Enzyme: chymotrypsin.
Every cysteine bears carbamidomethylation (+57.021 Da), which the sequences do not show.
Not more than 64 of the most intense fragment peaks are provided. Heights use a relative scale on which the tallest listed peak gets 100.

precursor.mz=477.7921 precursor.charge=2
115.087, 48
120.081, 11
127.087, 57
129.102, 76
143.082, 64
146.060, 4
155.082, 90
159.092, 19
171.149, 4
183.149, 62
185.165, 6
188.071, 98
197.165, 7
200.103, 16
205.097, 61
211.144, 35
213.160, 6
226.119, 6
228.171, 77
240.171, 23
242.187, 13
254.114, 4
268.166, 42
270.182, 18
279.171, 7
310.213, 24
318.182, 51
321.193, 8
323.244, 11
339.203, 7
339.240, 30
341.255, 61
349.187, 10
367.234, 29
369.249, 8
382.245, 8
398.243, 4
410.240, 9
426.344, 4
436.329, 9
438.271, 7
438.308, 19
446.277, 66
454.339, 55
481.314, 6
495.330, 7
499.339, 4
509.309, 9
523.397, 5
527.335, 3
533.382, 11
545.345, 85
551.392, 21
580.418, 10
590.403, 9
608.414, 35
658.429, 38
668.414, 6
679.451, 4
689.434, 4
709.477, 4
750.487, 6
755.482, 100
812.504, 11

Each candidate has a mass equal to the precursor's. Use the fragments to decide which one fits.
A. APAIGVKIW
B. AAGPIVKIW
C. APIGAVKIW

B, i.e. AAGPIVKIW.

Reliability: very high
Peak annotations: 755.482 y6, 545.345 y4, 446.277 y3, 143.082 b2, 205.097 y1, 341.255 internal IVK, 454.339 internal IVKI, 318.182 y2, 115.087 a2, 268.166 internal GPI, 658.429 y5, 367.234 b8-17^2, 310.213 internal PIV, 551.392 internal PIVKI, 438.308 internal PIVK, 159.092 imm W, 200.103 b3, 812.504 y7, 410.240 b5, 509.309 b6, 382.245 a5, 339.203 internal AGPI, 481.314 a6, 750.487 b8, 226.119 internal AGP, 398.243 y7-17^2, 527.335 y4-18